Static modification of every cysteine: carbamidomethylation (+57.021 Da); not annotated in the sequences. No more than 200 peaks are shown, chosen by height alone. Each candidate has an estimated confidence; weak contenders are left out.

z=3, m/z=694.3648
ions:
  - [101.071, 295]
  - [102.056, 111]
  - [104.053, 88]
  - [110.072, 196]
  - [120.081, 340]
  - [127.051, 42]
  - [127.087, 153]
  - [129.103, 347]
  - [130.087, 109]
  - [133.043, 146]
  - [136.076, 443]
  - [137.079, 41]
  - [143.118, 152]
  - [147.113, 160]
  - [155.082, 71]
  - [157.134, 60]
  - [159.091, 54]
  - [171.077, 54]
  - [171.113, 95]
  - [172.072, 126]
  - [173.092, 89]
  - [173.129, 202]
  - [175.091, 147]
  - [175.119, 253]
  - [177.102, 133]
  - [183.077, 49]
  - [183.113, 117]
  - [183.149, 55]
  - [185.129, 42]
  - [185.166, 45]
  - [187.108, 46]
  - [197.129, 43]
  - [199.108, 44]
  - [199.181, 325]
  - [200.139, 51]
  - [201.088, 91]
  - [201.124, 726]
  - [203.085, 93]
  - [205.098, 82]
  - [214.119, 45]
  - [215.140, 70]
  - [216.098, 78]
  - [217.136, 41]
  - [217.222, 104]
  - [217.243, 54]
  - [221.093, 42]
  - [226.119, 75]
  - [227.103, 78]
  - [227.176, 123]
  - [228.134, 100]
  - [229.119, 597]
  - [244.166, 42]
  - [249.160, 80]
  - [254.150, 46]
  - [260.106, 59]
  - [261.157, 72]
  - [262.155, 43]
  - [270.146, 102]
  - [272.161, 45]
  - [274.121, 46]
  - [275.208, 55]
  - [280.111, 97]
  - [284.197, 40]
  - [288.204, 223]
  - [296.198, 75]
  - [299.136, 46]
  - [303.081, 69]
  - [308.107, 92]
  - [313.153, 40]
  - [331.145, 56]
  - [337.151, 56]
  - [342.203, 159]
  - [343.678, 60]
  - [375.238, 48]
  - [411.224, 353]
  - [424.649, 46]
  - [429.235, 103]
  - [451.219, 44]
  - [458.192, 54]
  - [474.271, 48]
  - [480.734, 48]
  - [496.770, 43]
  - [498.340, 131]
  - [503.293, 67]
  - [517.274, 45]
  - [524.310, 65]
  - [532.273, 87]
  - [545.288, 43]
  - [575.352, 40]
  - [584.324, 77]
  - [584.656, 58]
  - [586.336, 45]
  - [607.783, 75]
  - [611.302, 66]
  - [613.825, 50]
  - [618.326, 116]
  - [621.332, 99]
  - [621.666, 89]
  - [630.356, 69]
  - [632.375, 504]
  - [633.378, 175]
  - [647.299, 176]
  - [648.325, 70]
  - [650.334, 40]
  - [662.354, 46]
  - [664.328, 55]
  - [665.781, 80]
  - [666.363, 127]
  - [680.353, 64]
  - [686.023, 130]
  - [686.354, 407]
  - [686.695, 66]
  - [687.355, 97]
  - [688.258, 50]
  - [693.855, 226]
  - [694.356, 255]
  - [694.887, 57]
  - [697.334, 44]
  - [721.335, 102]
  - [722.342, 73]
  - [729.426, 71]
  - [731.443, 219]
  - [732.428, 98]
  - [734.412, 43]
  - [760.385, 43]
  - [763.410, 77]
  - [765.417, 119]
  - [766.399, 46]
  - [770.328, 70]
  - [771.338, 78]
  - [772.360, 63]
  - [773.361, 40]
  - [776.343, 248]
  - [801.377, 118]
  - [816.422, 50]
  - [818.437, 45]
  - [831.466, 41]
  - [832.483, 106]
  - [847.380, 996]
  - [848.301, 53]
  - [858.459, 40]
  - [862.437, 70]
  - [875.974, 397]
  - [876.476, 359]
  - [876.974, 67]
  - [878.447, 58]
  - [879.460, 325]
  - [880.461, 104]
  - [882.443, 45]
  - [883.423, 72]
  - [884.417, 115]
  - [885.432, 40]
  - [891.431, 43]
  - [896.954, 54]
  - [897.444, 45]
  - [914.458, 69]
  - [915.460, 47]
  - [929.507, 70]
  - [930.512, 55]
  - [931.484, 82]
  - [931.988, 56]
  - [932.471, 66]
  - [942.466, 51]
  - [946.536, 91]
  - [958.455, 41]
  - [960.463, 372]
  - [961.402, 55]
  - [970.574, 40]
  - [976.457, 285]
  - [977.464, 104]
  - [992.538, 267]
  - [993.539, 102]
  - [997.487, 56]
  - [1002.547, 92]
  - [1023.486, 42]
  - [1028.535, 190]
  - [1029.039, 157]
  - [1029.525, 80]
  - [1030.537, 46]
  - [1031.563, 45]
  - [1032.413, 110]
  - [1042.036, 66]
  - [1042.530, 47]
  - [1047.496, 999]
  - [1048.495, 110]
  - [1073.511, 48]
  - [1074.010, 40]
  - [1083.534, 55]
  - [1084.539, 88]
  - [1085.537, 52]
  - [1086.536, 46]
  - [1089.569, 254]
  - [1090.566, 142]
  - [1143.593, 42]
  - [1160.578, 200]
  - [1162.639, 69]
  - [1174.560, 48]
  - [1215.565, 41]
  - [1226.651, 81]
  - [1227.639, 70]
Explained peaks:
147.113 → y1 +K
275.208 → y2 +K
765.417 → y6
879.460 → y7 +N
992.538 → y8 +L
496.770 → y8^2
1162.639 → y10 +GI
205.098 → b2 +GF
721.335 → b6
976.457 → b9 +PTG
129.103 → y1-H2O
130.087 → y1-NH3
862.437 → y7-NH3
451.219 → b8-H2O^2
958.455 → b9-H2O
177.102 → a2
102.056 → imm E
120.081 → imm F
133.043 → imm C(cam)
722.342 → b6 iso1
880.461 → y7 iso1
977.464 → b9 iso1
993.539 → y8 iso1
Possible sequences: {"GFLKDCPTGILNVDEFKK": "probable, 90%"}
Modifications: only the fixed ones
Chemical formula: C94H149N23O28S
Calculated mass: 2080.0663 Da
Precursor error: +3.0 ppm
Share of listed intensity explained: 14%
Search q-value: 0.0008
Protein match: Neuron-specific calcium-binding protein hippocalcin (HPCA, P84074)
Likely interfering peptide: DIISIAEDEDLR [z=2] - y1 175.119, b2 229.119, y2 288.204, b3 342.203, b4 429.235, y4 532.273, y5 647.299, y6 776.343, y7 847.380, y8 960.463, y9 1047.496, y10 1160.578

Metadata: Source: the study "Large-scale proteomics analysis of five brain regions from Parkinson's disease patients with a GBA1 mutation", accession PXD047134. Taxonomy: Homo sapiens. Sample details: material: brain tissue; clinical group: idiopathic Parkinson's disease. Proteolysis was carried out with trypsin. Precursors were fragmented using HCD; instrument: Q Exactive HF.